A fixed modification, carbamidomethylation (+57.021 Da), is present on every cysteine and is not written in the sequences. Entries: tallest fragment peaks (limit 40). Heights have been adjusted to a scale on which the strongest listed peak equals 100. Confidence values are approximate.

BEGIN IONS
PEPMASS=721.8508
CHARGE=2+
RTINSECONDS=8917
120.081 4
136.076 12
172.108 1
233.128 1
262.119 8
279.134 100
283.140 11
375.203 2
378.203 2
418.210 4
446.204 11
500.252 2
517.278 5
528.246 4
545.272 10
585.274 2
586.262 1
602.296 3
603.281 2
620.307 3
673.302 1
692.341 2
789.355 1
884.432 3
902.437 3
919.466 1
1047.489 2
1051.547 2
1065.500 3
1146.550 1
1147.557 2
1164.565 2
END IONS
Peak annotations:
y2	279.134
imm Y	136.076
int(PGQY)	446.204
int(PGQ)	283.140
int(PGQYV)	545.272
b2	262.119
imm F	120.081
b9	902.437
b6	620.307
b10	1065.500
b9-H2O	884.432
b6-H2O	602.296
b6-NH3	603.281
b11	1164.565
b3	375.203
b11-H2O+i	1147.557
b10-H2O	1047.489
y3	378.203
b11-H2O	1146.550
Best hit: FNLSGTPGQYVPY (prob. 0.99)
Mods: none
Elemental formula: C68H95N15O20
Precursor error: -0.5 ppm
Explained intensity: 87%
Cleavages seen: 6 of 12
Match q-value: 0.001
Protein: NADH dehydrogenase [ubiquinone] 1 alpha subcomplex subunit 12 (NDUFA12, A0A8V0Y6X8)
Neutral mass: 1441.687 Da
Residues whose order the peaks leave open: F1-N2, S4-T6, P7-Q9, P12-Y13

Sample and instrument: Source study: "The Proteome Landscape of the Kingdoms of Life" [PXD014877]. Protein cleavage by trypsin. Note that the data were acquired on Q Exactive with HCD fragmentation.